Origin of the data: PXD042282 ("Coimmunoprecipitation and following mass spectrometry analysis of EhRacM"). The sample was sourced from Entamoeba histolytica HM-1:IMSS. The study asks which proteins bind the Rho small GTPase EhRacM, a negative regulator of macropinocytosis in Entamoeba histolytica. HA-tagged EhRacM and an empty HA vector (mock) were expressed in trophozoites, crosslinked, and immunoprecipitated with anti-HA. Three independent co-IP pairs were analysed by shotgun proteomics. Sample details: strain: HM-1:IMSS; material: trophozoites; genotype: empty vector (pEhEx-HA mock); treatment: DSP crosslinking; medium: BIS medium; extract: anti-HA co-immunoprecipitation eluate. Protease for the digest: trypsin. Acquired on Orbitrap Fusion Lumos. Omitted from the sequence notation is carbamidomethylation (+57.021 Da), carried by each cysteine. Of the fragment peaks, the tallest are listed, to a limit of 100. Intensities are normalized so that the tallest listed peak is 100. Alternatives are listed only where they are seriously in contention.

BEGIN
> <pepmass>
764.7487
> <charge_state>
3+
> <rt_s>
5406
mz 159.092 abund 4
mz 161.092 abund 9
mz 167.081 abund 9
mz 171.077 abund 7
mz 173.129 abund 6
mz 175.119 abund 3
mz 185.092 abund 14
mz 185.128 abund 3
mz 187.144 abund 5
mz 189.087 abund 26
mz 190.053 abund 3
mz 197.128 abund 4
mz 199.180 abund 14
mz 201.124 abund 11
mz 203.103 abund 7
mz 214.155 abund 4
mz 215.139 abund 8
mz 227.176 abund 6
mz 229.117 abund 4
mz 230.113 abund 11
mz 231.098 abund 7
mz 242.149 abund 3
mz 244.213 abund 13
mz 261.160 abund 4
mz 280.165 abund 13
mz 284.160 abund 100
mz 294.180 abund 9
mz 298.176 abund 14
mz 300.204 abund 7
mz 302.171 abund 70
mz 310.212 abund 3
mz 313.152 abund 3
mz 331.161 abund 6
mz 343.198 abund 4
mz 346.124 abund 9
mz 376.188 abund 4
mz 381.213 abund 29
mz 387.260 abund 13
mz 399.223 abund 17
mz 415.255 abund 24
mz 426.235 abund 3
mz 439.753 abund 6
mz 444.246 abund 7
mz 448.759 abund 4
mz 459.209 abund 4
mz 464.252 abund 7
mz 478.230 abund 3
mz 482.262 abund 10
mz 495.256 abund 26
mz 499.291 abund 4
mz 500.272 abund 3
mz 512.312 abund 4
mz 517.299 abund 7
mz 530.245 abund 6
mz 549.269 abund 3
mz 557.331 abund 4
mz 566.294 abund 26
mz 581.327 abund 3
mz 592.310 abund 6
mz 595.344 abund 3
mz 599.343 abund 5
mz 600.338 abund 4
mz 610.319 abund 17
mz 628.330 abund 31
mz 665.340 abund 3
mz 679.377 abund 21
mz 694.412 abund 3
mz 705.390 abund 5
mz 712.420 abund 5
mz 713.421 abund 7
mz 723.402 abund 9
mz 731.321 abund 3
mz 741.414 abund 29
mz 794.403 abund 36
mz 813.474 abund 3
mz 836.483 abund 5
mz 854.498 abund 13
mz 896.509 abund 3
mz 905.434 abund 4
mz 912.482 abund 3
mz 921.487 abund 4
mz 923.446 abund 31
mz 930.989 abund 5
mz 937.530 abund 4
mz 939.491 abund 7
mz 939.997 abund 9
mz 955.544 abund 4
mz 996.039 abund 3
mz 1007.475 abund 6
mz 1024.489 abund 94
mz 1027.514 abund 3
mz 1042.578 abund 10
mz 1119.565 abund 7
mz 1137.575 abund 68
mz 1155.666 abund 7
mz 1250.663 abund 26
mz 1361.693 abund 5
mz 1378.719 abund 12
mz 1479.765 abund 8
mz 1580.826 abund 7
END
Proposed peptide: TSIIPSLTTQIITEDLANSFK
Reliability: 99%
Calculated monoisotopic mass: 2291.2260 Da
Explained intensity: 82%
Bonds covered: 18 of 20
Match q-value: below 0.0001
Taxon: Entamoeba histolytica
Order not fixed by the main ion series: T1-S2, F20-K21
What each peak is: 161.092 -> a2, 167.081 -> int(PS-H2O), 171.077 -> b2-H2O, 173.129 -> int(SI-CO), 185.092 -> int(PS), 185.128 -> int(LA), 187.144 -> int(LT-CO), 189.087 -> b2, 197.128 -> int(LT-H2O), 199.180 -> int(II-CO), 201.124 -> int(SI), 203.103 -> int(TT), 214.155 -> int(QI-CO), 215.139 -> int(LT), 227.176 -> int(II), 229.117 -> int(DL), 230.113 -> int(TQ), 231.098 -> int(TE), 242.149 -> int(QI), 280.165 -> int(IPS-H2O), 284.160 -> b3-H2O, 294.180 -> y2, 298.176 -> int(IPS), 302.171 -> b3, 313.152 -> int(TTQ-H2O), 331.161 -> int(TTQ), 343.198 -> int(TQI), 346.124 -> int(TED), 381.213 -> y3, 387.260 -> a4, 399.223 -> int(PSLT), 415.255 -> b4, 444.246 -> int(LTTQ), 459.209 -> int(ITED), 478.230 -> y4-NH3, 495.256 -> y4, 500.272 -> int(PSLTT), 512.312 -> b5, 549.269 -> y5-NH3, 566.294 -> y5, 581.327 -> b6-H2O, 599.343 -> b6, 628.330 -> int(PSLTTQ), 679.377 -> y6, 694.412 -> b7-H2O, 712.420 -> b7, 794.403 -> y7, 813.474 -> b8, 896.509 -> b9-H2O, 905.434 -> y8-H2O, 923.446 -> y8, 930.989 -> y17-NH3^2, 939.491 -> y17^2, 939.997 -> y17^2 iso1, 996.039 -> y18^2, 1007.475 -> y9-NH3, 1024.489 -> y9, 1042.578 -> b10, 1119.565 -> y10-H2O, 1137.575 -> y10, 1155.666 -> b11, 1250.663 -> y11, 1361.693 -> y12-NH3, 1378.719 -> y12, 1479.765 -> y13, 1580.826 -> y14